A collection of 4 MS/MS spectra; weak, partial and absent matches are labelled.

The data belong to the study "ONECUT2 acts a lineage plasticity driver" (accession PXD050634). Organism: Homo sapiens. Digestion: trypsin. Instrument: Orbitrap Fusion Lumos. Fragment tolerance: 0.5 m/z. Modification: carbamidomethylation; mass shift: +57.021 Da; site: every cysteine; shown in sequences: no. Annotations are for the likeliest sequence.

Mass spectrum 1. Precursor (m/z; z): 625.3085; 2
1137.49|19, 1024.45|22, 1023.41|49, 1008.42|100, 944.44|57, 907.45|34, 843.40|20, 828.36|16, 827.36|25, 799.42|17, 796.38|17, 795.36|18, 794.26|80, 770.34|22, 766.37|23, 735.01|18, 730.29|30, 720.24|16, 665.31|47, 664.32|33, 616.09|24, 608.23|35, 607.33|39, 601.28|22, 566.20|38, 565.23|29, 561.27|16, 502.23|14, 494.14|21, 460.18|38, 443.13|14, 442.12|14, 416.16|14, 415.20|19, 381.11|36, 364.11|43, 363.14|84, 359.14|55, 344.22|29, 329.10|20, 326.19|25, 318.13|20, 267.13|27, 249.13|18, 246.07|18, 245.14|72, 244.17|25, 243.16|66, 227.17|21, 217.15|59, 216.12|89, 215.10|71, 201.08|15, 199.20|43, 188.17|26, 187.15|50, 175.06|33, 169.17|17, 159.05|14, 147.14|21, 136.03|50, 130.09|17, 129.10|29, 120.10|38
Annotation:
  175.06 y1 +R
  363.14 y3 +GM
  720.24 y6 +DIE
  1023.41 y9 +SSE
  227.17 b2 +LL
  944.44 b9
  199.20 a2
  616.09 precursor-H2O^2
  1024.45 y9 13C
Rank 1: LLSSEDIEGMR (45%)

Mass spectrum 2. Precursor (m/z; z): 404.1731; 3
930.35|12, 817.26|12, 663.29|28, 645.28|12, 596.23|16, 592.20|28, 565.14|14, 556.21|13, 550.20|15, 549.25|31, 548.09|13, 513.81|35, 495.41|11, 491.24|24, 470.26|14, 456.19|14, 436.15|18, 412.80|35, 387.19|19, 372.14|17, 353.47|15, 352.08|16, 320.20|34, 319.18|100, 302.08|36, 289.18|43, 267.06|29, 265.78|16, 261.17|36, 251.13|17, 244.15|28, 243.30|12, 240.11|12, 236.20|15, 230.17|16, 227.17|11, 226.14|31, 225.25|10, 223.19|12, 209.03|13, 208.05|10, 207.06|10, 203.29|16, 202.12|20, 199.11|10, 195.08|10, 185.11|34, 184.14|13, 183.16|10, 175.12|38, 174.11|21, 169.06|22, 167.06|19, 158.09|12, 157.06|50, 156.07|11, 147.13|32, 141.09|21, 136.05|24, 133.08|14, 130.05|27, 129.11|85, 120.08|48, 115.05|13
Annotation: none made
Rank 1: no peptide assigned

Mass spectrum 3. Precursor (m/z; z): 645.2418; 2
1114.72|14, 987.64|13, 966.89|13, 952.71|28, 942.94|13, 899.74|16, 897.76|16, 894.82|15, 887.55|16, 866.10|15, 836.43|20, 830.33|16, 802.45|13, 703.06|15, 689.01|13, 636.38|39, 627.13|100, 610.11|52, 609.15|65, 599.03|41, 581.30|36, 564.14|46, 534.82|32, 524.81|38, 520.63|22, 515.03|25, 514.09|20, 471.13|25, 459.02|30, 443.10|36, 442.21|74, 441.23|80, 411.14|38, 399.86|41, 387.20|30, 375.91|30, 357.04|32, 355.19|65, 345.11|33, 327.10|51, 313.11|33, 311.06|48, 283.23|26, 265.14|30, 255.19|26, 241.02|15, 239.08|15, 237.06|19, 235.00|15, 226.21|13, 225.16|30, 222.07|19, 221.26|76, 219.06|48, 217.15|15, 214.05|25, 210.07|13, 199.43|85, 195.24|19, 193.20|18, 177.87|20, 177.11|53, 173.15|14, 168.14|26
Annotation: none made
Rank 1: unassigned

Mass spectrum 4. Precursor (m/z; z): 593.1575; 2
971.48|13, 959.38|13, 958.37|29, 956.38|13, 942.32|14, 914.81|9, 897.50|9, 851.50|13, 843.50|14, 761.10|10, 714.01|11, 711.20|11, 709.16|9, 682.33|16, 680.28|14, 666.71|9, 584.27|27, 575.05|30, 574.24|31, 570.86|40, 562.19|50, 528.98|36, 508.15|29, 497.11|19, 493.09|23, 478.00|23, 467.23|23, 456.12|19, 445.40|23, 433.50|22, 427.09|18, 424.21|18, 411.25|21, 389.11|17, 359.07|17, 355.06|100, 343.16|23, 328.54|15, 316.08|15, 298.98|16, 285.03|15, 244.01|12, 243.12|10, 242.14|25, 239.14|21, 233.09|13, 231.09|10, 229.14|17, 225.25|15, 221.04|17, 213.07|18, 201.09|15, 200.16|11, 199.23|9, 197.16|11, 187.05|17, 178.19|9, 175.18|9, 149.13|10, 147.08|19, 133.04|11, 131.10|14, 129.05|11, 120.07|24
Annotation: none made
Rank 1: none found